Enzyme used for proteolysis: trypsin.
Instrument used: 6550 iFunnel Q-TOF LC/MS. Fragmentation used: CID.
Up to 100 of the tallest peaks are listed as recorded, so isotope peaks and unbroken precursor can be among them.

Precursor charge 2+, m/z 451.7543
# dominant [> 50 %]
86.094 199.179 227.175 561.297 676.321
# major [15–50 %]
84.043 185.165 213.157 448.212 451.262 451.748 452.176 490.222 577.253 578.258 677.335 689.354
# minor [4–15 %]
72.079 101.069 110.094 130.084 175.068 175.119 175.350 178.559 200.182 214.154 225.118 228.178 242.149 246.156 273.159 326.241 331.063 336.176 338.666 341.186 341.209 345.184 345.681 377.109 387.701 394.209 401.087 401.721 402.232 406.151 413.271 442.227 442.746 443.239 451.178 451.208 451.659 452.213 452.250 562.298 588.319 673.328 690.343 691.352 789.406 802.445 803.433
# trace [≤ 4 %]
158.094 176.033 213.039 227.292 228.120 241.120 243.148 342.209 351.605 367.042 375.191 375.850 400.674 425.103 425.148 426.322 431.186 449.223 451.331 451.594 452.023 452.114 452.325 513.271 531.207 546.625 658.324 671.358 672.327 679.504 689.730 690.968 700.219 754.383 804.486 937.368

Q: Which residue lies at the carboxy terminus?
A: R (arginine).

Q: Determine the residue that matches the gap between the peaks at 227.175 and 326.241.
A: A residue mass of 99.068, that of valine (V), matches the observed gap of 99.066.

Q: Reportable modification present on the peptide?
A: None.

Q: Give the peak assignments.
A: 72.079 is immonium V; 84.043 is immonium E-H2O; 86.094 is immonium L/I; 158.094 is y1-NH3; 175.119 is y1; 185.165 is internal-LV-CO; 199.179 is a2; 200.182 is a2 13C; 213.157 is internal-LV; 227.175 is b2; 228.178 is b2 13C; 246.156 is y2; 326.241 is b3; 338.666 is y6++; 375.191 is y3; 413.271 is b4; 442.746 is precursor-H2O++; 443.239 is precursor-NH3++; 451.748 is precursor++; 490.222 is y4; 577.253 is y5; 578.258 is y5 13C; 658.324 is y6-H2O; 676.321 is y6; 789.406 is y7

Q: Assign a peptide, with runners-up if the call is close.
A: LLVSDEAR (90%)

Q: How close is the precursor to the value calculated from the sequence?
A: The calculated m/z comes out at 451.7507, for an error of +7.9 ppm.

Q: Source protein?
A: ATP synthase subunit d, mitochondrial (L484_014126, W9SNX9, Morus notabilis), residues 27 to 34.